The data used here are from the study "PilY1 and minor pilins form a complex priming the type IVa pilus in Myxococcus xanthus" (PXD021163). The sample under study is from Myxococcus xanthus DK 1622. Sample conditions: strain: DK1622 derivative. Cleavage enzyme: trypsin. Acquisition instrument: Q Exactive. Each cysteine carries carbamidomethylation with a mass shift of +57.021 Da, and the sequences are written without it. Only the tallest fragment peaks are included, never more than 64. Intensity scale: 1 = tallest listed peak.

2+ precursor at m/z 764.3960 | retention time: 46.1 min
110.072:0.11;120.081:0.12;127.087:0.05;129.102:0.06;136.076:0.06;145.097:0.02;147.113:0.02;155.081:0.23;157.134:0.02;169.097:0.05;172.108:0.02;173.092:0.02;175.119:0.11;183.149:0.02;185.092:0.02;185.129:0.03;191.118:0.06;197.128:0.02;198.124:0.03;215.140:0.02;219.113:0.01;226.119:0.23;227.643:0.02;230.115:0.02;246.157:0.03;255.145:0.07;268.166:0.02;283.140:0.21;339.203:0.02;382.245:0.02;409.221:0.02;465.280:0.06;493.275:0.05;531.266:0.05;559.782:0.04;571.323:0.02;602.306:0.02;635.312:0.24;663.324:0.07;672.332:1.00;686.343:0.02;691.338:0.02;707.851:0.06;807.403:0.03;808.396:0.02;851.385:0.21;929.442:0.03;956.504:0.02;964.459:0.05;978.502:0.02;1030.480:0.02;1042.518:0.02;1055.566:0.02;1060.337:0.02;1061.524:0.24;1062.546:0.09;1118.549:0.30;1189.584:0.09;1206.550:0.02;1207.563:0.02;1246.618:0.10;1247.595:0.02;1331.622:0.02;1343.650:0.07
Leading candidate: LAPGAGPLSEPEYAR
Match probability: 0.99
Close rivals: none found
PTMs: none | Molecular formula: C68H106N18O22 | Monoisotopic mass: 1526.7729 Da | Mass error: +3.0 ppm | Share of listed intensity explained: 76% | From protein: Oxidoreductase, short-chain dehydrogenase/reductase family (MXAN_6877, Q1CX81) | Observed mass: 1526.777 Da
Assignments: 127.087 -> internal-PG-CO; 136.076 -> immonium Y; 155.081 -> internal-PG; 157.134 -> a2; 169.097 -> internal-AP; 175.119 -> y1; 185.129 -> b2; 226.119 -> internal-APG; 246.157 -> y2; 268.166 -> internal-GPL; 283.140 -> internal-PGAG; 339.203 -> b4; 409.221 -> y3; 493.275 -> internal-PGAGPL; 531.266 -> y9++; 559.782 -> y10++; 635.312 -> y5; 663.324 -> y13-H2O++; 672.332 -> y13++; 707.851 -> y14++; 851.385 -> y7; 964.459 -> y8; 1061.524 -> y9; 1118.549 -> y10; 1189.584 -> y11; 1246.618 -> y12; 1343.650 -> y13